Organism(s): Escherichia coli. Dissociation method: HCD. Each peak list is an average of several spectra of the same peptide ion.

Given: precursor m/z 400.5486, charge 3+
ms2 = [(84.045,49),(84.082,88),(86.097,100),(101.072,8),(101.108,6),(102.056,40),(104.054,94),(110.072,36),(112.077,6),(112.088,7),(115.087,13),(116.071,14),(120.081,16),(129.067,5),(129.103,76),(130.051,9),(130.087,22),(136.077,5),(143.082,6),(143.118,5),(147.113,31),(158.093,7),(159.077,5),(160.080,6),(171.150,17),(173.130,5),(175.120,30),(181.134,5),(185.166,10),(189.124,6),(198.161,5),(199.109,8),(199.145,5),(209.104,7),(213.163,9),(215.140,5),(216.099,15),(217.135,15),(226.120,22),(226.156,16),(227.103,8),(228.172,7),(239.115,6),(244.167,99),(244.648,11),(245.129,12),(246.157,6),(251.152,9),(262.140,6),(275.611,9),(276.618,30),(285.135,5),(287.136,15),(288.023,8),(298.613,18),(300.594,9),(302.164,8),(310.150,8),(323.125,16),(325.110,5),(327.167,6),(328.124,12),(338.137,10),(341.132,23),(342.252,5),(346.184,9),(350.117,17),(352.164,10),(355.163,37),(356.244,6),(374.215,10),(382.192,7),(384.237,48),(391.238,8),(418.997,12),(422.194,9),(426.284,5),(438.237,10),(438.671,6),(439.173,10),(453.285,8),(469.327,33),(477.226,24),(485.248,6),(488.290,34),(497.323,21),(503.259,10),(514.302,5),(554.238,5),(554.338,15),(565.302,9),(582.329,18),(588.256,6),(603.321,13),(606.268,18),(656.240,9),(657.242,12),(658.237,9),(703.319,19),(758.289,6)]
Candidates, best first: {"RLNIPEMNGR": 0.99}
Modifications: none
Calculated mass: 1198.6241 Da
Peaks accounted for:
y1 175.12
y3 346.18
y4 477.23
y4++ 239.12
y5 606.27
y6 703.32
y6++ 352.16
b3 384.24
b4 497.32
y1-NH3 158.09
y5-H2O 588.26
a3 356.24
a4 469.33
immonium E-H2O 84.05
immonium L/I 86.10
immonium E 102.06
immonium M 104.05
immonium R-NH3 112.09